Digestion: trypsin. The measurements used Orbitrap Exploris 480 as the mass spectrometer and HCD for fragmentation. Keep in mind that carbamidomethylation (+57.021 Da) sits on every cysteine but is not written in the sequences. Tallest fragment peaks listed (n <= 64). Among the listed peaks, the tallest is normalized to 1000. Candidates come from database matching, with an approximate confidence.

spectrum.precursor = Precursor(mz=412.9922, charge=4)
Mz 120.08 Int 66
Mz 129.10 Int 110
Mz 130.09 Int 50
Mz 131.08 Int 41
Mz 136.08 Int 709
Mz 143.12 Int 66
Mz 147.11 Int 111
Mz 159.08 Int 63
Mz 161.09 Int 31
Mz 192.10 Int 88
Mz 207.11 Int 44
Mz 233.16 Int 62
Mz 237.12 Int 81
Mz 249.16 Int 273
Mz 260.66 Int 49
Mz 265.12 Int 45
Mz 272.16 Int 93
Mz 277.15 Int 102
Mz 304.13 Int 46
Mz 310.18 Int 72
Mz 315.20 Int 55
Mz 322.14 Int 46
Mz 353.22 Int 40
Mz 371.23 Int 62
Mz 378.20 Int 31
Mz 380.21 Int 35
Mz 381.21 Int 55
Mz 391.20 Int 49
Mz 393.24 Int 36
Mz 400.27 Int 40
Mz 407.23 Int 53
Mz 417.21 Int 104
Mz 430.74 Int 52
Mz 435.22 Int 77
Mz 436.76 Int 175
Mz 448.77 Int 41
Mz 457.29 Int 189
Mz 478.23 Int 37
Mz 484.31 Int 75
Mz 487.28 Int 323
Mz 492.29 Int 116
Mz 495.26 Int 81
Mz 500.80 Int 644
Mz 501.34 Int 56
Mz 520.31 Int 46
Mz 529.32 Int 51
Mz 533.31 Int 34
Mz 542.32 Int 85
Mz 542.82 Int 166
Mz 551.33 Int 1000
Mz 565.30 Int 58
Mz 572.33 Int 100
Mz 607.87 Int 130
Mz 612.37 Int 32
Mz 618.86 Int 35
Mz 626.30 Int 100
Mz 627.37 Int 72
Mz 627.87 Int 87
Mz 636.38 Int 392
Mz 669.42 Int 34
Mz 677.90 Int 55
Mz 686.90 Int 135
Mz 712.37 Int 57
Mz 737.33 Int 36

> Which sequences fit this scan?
{"LYTGITSNLNRRIK": 0.99}

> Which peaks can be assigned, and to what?
129.10 y1-H2O | 130.09 y1-NH3 | 131.08 int TG-CO | 136.08 imm. Y | 147.11 y1 | 159.08 int TG | 237.12 int YT-CO | 249.16 a2 | 265.12 int YT | 272.16 int TGI | 277.15 b2 | 304.13 int YTG-H2O | 322.14 int YTG | 378.20 b3 | 400.27 y6(2+) | 407.23 a4 | 417.21 b4-H2O | 435.22 b4 | 448.77 y7-NH3(2+) | 457.29 y7(2+) | 492.29 y8-NH3(2+) | 500.80 y8(2+) | 542.32 y9-H2O(2+) | 542.82 y9-NH3(2+) | 551.33 y9(2+) | 607.87 y10(2+) | 627.37 y11-H2O(2+) | 627.87 y11-NH3(2+) | 636.38 y11(2+) | 669.42 y5-NH3 | 677.90 y12-H2O(2+) | 686.90 y12(2+)

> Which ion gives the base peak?
You are looking at y9(2+) at m/z 551.33, which corresponds to the last 9 residues (TSNLNRRIK), charge 2+.

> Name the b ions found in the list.
b2, b3 and b4.

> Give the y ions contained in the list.
y1, y6, y7, y8, y9, y10, y11 and y12.

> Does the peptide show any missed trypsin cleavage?
Yes, 2; the enzyme did not cut after R11 and R12.